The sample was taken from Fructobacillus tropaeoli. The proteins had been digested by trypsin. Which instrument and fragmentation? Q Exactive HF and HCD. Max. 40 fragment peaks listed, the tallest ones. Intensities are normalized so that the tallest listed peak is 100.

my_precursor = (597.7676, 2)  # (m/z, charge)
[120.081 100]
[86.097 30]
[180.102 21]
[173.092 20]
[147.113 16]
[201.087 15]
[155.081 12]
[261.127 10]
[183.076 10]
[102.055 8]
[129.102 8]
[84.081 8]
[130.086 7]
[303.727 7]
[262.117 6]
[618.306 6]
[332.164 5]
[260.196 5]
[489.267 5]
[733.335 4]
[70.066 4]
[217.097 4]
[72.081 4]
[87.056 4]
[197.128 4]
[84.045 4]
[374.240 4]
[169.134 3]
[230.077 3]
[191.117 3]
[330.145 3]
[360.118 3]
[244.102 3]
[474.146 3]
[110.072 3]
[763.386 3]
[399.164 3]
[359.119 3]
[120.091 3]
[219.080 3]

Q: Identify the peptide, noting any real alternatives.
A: EAFNDEDNIK
Est. probability: 0.99

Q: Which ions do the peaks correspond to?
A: immonium E-H2O at 84.045 | immonium K-NH3 at 84.081 | immonium L/I at 86.097 | immonium N at 87.056 | a1 at 102.055 | immonium F at 120.081 | y1-H2O at 129.102 | y1-NH3 at 130.086 | y1 at 147.113 | a2 at 173.092 | b2-H2O at 183.076 | b2 at 201.087 | internal ND at 230.077 | y2 at 260.196 | internal FN at 262.117 | b3-H2O at 330.145 | internal NDE at 359.119 | y3 at 374.240 | internal NDED at 474.146 | y4 at 489.267 | y5 at 618.306 | y6 at 733.335

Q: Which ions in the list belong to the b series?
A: b2.

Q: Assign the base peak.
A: What appears at m/z 120.081 is immonium F, namely the immonium ion of phenylalanine.

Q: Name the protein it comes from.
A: NAD metabolism ATPase/kinase (nadR, A0A3F3H6I5), residues 72 to 81.

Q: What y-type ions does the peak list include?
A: y1, y2, y3, y4, y5 and y6.